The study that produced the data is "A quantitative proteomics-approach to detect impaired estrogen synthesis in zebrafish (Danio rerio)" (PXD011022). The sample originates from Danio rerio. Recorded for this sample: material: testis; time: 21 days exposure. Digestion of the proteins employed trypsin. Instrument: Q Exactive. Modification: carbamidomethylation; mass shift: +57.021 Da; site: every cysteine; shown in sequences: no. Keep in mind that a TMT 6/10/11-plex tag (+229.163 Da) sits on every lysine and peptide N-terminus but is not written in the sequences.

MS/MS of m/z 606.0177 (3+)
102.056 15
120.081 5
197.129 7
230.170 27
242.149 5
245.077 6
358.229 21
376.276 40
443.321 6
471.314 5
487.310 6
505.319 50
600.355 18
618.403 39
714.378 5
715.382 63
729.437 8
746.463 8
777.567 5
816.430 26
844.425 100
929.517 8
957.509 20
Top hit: QLEDELIQLEK (firm)
Modifications: only the fixed ones
Elemental formula: C75[13C]8H140N16[15N]2O26
Precursor error: -4.5 ppm
Explained intensity: 96%
Cleavages seen: 10 of 10
Source protein: Tropomyosin alpha-1 chain isoform X18 (tpm1, A0AB32TJD6)
Position in protein: 38-48
Measured neutral mass: 1815.031 Da
Assigned peaks: b5 at 844.43; b4 at 715.38; y2 at 505.32; y1 at 376.28; y3 at 618.40; cleaved tag at 230.17; a5 at 816.43; b1 at 358.23; b6 at 957.51; b3 at 600.36; E immonium at 102.06; y4 at 746.46; a6 at 929.52; y4-NH3 at 729.44; y2-H2O at 487.31; a2 at 443.32; internal ED at 245.08; internal IQ at 242.15; b2 at 471.31